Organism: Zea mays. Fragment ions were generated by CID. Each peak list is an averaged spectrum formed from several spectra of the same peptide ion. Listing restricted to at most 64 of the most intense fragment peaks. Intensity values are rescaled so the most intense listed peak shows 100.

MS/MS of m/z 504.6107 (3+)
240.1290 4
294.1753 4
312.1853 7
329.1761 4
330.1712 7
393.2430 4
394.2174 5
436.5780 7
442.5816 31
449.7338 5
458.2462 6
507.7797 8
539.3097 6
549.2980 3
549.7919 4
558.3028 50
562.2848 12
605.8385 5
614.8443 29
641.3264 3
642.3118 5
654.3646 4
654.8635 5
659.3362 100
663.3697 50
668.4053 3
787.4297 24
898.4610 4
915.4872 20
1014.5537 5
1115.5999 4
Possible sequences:
- GEPLTVQKPGTQTR	99%
Matched intensity: 96%; Stretches of unproven order: G1-E2, G10-R14
Assigned peaks: 562.2848 y5, 659.3362 y6, 330.1712 y6²⁺, 787.4297 y7, 394.2174 y7²⁺, 915.4872 y8, 458.2462 y8²⁺, 1014.5537 y9, 507.7797 y9²⁺, 1115.5999 y10, 558.3028 y10²⁺, 614.8443 y11²⁺, 663.3697 y12²⁺, 442.5816 y12³⁺, 641.3264 y6-H2O, 642.3118 y6-NH3, 898.4610 y8-NH3, 449.7338 y8-NH3²⁺, 549.2980 y10-H2O²⁺, 549.7919 y10-NH3²⁺, 605.8385 y11-H2O²⁺, 654.3646 y12-H2O²⁺, 294.1753 int. PLT-H2O, 312.1853 int. PLT, 329.1761 int. TVQ, 539.3097 int. PLTVQ, 654.8635 y12-H2O²⁺+i